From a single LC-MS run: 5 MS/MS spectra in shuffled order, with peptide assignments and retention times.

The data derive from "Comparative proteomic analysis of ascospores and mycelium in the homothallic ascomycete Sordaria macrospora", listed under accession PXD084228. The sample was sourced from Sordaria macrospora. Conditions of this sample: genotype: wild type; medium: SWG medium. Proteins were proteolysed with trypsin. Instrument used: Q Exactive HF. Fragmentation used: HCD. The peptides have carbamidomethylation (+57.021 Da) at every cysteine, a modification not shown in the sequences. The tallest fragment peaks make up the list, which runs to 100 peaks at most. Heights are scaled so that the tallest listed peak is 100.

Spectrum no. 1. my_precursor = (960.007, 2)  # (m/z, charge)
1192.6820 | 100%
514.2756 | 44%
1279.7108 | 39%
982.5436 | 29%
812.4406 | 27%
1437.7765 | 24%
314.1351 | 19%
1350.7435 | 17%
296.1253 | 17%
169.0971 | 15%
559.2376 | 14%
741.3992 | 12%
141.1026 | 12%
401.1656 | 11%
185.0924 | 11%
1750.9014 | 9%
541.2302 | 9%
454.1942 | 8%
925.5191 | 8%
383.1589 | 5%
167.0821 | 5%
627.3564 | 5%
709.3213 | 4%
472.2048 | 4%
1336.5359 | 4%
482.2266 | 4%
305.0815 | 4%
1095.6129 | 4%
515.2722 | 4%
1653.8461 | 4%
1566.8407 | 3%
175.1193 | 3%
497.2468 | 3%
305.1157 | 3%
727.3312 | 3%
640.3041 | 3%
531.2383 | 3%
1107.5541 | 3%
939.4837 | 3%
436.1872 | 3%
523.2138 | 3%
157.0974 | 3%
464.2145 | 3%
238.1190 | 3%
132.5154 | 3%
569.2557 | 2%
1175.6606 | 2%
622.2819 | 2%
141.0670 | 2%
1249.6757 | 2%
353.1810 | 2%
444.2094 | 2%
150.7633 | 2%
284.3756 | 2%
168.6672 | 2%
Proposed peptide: PAPSESASPIGIANLPNQR
Chance of being right: 0.99
Labelled peaks: 175.1193 y1, 514.2756 y4, 627.3564 y5, 741.3992 y6, 812.4406 y7, 925.5191 y8, 982.5436 y9, 1095.6129 y10, 1192.6820 y11, 1279.7108 y12, 1350.7435 y13, 1437.7765 y14, 1566.8407 y15, 1653.8461 y16, 1750.9014 y17, 169.0971 b2, 353.1810 b4, 482.2266 b5, 569.2557 b6, 640.3041 b7, 727.3312 b8, 1107.5541 b12, 497.2468 y4-NH3, 1175.6606 y11-NH3, 464.2145 b5-H2O, 622.2819 b7-H2O, 709.3213 b8-H2O, 141.1026 a2, 157.0974 internal PS-CO, 167.0821 internal PS-H2O, 185.0924 internal PS, 296.1253 internal PSE-H2O, 314.1351 internal PSE, 401.1656 internal PSES, 472.2048 internal PSESA, 559.2376 internal PSESAS
Elution time: 41.8 minutes

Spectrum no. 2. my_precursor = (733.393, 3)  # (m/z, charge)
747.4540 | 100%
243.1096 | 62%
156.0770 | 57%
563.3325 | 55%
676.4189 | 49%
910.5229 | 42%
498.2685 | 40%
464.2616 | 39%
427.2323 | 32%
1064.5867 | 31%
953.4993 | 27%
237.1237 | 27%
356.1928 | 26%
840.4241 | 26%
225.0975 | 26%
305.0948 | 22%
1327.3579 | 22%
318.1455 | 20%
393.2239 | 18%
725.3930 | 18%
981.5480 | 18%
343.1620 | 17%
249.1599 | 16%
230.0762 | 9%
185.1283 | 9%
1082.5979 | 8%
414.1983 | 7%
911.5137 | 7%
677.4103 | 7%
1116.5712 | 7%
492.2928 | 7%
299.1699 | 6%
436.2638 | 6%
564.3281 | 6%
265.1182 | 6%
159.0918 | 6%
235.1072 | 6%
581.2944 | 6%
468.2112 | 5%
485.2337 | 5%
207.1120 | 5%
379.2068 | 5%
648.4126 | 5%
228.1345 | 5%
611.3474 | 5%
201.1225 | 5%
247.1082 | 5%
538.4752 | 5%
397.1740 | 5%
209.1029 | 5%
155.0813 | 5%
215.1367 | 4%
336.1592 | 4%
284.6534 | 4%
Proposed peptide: ALAHAVLAYATYIDNLAALSH
Chance of being right: 0.99
Labelled peaks: 156.0770 y1, 243.1096 y2, 356.1928 y3, 427.2323 y4, 498.2685 y5, 611.3474 y6, 725.3930 y7, 840.4241 y8, 953.4993 y9, 1116.5712 y10, 185.1283 b2, 393.2239 b4, 464.2616 b5, 563.3325 b6, 676.4189 b7, 747.4540 b8, 910.5229 b9, 981.5480 b10, 1082.5979 b11, 225.0975 y2-H2O, 1064.5867 b11-H2O, 436.2638 a5, 201.1225 internal LS, 207.1120 internal AY-CO, 209.1029 internal AH, 228.1345 internal NL, 230.0762 internal DN, 235.1072 internal AY, 237.1237 internal TY-CO, 247.1082 internal TY-H2O, 265.1182 internal TY, 299.1699 internal NLA, 343.1620 internal IDN, 379.2068 internal AHAV, 414.1983 internal DNLA
Elution time: 76.4 minutes

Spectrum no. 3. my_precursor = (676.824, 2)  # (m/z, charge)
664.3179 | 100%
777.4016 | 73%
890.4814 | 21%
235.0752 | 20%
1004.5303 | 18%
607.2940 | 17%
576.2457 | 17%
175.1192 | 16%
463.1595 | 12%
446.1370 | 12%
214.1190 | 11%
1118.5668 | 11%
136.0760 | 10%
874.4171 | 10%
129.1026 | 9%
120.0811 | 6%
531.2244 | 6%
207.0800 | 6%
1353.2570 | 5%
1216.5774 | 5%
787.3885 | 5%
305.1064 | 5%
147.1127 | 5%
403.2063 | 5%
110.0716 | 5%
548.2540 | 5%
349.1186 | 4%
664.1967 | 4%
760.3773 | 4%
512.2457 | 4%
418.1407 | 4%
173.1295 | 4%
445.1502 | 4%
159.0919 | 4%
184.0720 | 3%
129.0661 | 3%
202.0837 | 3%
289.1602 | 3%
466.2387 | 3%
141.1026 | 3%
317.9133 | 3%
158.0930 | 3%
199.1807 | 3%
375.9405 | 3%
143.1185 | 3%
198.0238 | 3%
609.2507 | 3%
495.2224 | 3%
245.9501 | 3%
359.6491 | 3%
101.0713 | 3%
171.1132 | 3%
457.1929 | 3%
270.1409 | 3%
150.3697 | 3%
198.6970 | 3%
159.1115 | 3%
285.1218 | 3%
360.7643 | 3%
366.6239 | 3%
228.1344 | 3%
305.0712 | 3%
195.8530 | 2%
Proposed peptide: M[Oxidation]SNNLIGGFNNR
Chance of being right: 0.99
Labelled peaks: 175.1192 y1, 289.1602 y2, 403.2063 y3, 607.2940 y5, 664.3179 y6, 777.4016 y7, 890.4814 y8, 1004.5303 y9, 1118.5668 y10, 235.0752 b2, 349.1186 b3, 463.1595 b4, 576.2457 b5, 158.0930 y1-NH3, 760.3773 y7-NH3, 285.1218 b3-CH4SO, 445.1502 b4-H2O, 446.1370 b4-NH3, 512.2457 b5-CH4SO, 207.0800 a2, 548.2540 a5, 143.1185 internal IG-CO, 171.1132 internal IG, 184.0720 internal SN-H2O, 202.0837 internal SN, 228.1344 internal NL, 120.0811 Imm-F
Elution time: 28.2 minutes

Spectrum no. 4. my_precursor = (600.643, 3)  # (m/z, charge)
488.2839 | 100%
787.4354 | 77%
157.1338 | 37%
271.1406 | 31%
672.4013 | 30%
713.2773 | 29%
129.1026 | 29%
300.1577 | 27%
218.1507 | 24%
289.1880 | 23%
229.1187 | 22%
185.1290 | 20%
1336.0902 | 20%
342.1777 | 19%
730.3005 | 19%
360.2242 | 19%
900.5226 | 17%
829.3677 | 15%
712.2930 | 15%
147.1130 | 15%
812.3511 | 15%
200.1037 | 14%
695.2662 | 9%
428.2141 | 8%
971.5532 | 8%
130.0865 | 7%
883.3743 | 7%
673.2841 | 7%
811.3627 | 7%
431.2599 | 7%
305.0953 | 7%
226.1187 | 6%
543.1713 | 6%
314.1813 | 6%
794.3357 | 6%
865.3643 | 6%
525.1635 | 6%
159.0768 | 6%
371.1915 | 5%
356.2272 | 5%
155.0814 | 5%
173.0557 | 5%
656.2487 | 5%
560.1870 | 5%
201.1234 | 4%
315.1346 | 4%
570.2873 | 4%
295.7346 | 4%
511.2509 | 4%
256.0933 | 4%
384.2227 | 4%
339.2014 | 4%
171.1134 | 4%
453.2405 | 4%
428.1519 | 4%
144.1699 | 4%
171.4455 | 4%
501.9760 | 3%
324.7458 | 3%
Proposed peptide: N[Deamidated]GTDGNLGVAIDAIGAAAAK
Chance of being right: 0.95
Labelled peaks: 147.1130 y1, 218.1507 y2, 289.1880 y3, 360.2242 y4, 431.2599 y5, 488.2839 y6, 672.4013 y8, 787.4354 y9, 900.5226 y10, 971.5532 y11, 173.0557 b2, 560.1870 b6, 673.2841 b7, 730.3005 b8, 829.3677 b9, 129.1026 y1-H2O, 130.0865 y1-NH3, 201.1234 y2-NH3, 256.0933 b3-H2O, 543.1713 b6-NH3, 656.2487 b7-NH3, 712.2930 b8-H2O, 713.2773 b8-NH3, 811.3627 b9-H2O, 812.3511 b9-NH3, 883.3743 b10-NH3, 157.1338 internal AI-CO, 159.0768 internal GT, 171.1134 internal LG, 185.1290 internal AI, 200.1037 internal GAA, 229.1187 internal ID, 271.1406 internal GAAA, 300.1577 internal AID, 342.1777 internal GNLG, 371.1915 internal AIDA, 384.2227 internal NLGV
Elution time: 71.0 minutes

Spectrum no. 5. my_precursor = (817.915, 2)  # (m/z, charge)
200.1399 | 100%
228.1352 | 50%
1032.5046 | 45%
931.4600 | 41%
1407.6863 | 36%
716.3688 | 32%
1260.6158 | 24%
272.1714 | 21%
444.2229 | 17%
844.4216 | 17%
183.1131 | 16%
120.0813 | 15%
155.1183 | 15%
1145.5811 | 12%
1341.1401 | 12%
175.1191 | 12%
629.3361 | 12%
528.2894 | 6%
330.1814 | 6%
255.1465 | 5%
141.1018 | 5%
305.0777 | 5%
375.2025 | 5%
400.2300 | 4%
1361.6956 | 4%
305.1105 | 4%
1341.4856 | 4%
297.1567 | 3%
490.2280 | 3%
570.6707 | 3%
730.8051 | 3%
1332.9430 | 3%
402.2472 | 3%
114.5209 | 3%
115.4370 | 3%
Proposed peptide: NIFS[Formyl]ITSQSTGAQPR
Chance of being right: 0.90
Labelled peaks: 175.1191 y1, 272.1714 y2, 400.2300 y3, 528.2894 y5, 629.3361 y6, 716.3688 y7, 844.4216 y8, 931.4600 y9, 1032.5046 y10, 1145.5811 y11, 1260.6158 y12, 1407.6863 y13, 228.1352 b2, 375.2025 b3, 490.2280 b4, 255.1465 y2-NH3, 200.1399 a2, 297.1567 internal AQP, 120.0813 Imm-F
Elution time: 37.4 minutes